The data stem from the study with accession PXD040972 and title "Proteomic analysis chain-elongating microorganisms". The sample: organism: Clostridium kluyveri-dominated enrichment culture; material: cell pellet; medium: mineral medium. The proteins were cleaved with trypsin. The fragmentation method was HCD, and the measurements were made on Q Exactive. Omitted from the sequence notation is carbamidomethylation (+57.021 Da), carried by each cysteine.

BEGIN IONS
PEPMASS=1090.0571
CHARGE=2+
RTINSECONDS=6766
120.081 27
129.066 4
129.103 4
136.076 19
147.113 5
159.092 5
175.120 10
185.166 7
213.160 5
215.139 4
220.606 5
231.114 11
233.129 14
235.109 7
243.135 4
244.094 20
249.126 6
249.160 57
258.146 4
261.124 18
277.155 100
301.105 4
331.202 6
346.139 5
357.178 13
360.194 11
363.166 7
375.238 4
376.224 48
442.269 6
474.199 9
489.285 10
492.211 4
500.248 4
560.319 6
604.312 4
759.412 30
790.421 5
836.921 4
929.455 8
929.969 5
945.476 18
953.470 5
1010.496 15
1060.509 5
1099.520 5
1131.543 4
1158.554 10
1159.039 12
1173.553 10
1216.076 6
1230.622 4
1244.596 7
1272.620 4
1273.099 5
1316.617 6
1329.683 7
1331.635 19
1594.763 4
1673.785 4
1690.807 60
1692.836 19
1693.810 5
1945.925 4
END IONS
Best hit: YIVIPYVSAYGYTESLANR [very high, 99%]
Modified residues: none; Calculated monoisotopic mass: 2178.0997 Da; Precursor mass error: -0.0 ppm; Share of listed intensity explained: 56%; Cleavages seen: 12 of 18; Observed mass: 2178.100 Da; Residues the ladder does not order: Y1-I2, P5-V7, T13-E14, S15-L16, A17-N18
Peak annotations: {"imm(Y)": 136.076, "y1": 175.120, "IV-28 internal": 185.166, "IV internal": 213.160, "PY-28 internal": 233.129, "AY internal": 235.109, "a2": 249.160, "VSA internal": 258.146, "PY internal": 261.124, "b2": 277.155, "y3": 360.194, "b3": 376.224, "y5": 560.319, "y7": 790.421, "y8": 953.470, "y9": 1010.496, "y10": 1173.553, "y11": 1244.596, "y12": 1331.635, "y15-17": 1673.785, "y15": 1690.807}